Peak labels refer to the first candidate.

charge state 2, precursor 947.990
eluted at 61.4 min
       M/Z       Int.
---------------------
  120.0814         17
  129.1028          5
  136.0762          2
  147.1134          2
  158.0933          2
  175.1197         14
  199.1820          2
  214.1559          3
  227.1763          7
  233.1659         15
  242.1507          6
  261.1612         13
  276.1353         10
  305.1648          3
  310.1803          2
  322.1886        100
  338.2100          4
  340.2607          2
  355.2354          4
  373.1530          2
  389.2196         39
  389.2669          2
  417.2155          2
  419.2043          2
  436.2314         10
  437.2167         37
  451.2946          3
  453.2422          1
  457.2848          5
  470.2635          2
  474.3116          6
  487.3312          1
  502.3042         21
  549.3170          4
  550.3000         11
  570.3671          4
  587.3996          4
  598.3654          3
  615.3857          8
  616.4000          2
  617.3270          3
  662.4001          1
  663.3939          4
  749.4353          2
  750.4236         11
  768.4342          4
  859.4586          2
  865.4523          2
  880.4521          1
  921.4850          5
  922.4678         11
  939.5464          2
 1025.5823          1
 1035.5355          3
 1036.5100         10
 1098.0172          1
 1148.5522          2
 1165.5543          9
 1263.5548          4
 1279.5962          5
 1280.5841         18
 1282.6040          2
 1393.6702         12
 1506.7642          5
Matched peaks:
120.0814: immonium F
158.0933: y1-NH3
175.1197: y1
199.1820: int. LL-CO
214.1559: int. QL-CO
227.1763: int. LL
233.1659: a2
242.1507: int. QL
261.1612: b2
276.1353: int. FQ
305.1648: y2-NH3
322.1886: y2
355.2354: int. QLL
389.2196: b3
419.2043: y3-H2O
437.2167: y3
470.2635: int. QLLD
474.3116: a4
502.3042: b4
550.3000: y4
598.3654: b5-NH3
615.3857: b5
663.3939: y5
750.4236: y6
859.4586: b7
865.4523: y7
922.4678: y8
1036.5100: y9
1165.5543: y10
1263.5548: y11-NH3
1280.5841: y11
1393.6702: y12
1506.7642: y13
ID: LFQLLDENGDSLIN(deam)FR
Match probability: 80%
Could also be: LFQLLDEN(deam)GDSLINFR, probability 5%
Same sequence; the site is what is uncertain.
Precursor neutral mass: 1893.965 Da

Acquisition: The sample comes from Homo sapiens. The peptides come from proteins digested with trypsin. Peptide fragmentation: HCD.